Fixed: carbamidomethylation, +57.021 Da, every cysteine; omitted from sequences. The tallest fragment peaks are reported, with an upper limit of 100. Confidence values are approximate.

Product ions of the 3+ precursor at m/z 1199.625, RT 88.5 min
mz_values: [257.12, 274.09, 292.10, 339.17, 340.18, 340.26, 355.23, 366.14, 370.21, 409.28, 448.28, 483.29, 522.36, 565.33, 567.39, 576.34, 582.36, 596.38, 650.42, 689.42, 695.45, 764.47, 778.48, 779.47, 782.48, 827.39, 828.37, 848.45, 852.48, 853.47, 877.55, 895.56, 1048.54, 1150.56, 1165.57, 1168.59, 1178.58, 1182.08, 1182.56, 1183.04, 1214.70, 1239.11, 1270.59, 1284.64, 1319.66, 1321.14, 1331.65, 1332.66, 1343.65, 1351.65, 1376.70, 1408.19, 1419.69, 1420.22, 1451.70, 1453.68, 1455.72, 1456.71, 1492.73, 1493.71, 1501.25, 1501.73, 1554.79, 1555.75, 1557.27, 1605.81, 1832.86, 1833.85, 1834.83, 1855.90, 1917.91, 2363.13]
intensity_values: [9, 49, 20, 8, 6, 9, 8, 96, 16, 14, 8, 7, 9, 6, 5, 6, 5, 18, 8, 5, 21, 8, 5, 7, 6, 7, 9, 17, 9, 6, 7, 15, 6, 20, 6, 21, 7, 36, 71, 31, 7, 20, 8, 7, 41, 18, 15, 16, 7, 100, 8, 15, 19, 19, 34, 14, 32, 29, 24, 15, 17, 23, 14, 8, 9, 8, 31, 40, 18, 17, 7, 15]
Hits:
  LLLQQVSLPELPGEYSM[+15.9949]KVTGEGCVYLQTSLK - good
PTMs: oxidation on M17 | Formula: C160H262N38O51S2 | Intensity explained: 39% | Observed mass: 3595.853 Da | Residues whose order the peaks leave open: P9-L11, P12-K18, T20-E22, G23-V25, T29-K32
Peak identities: 340.18: int. LPE, 340.26: b3, 355.23: int. LLQ, 370.21: int. LQQ, 448.28: y4, 483.29: int. LLQQ, 576.34: y5, 596.38: b5, 689.42: y6, 695.45: b6, 764.47: b7-H2O, 782.48: b7, 852.48: y7, 877.55: b8-H2O, 895.56: b8, 1168.59: y10, 1182.08: y21 2+, 1319.66: y24-CH4SO 2+, 1351.65: y24 2+, 1408.19: y25 2+, 1451.70: y26 2+, 1455.72: y13, 1492.73: y27-NH3 2+, 1501.25: y27 2+, 1554.79: y14, 2363.13: y21

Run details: The sample derives from Homo sapiens. Plasma proteomics of biologic-naive axial spondyloarthritis patients before and during treatment with the TNF inhibitor adalimumab, sampled at baseline, day 3-5, week 2 and week 14. Patients were classified as responders or non-responders by ASAS20 at week 14 to find markers of treatment effect and response. The sample: material: depleted plasma; treatment: adalimumab; clinical group: axial spondyloarthritis, responder. Proteins were digested with trypsin. Data acquired on Q Exactive HF.